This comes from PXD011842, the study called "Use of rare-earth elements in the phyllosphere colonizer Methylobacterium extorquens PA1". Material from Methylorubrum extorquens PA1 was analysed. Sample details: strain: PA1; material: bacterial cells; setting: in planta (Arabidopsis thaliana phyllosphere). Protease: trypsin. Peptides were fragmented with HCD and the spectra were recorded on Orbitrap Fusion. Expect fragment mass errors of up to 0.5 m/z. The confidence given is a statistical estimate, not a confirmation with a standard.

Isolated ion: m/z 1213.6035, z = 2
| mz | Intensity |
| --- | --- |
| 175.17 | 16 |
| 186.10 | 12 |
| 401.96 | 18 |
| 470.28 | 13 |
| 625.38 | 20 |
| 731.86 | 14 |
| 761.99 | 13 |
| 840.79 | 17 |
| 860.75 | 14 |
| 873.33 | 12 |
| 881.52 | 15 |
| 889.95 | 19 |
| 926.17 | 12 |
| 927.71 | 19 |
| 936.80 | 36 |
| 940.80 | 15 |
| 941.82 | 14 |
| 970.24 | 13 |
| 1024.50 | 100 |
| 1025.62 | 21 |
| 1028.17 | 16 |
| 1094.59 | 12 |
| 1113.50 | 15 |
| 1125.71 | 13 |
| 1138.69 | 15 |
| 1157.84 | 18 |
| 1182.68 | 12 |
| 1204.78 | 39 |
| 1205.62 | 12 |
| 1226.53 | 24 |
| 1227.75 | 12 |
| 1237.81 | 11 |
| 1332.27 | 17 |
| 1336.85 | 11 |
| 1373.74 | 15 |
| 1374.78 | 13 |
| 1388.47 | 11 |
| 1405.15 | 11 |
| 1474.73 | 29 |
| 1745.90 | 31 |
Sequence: NGQGPVQGTITFTTPGGSTSSLYR [0.90]
Modified residues: none
Formula: C104H164N30O37
Backbone bonds with an ion: 8 of 23
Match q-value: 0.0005
Observed mass: 2425.192 Da
Assignments:
175.17,y1
625.38,y5
1024.50,y10
1125.71,y11
1182.68,b12-H2O
1204.78,prec-H2O^2+
1226.53,y12
1373.74,y13
1374.78,y13 M+1
1474.73,y14
1745.90,y17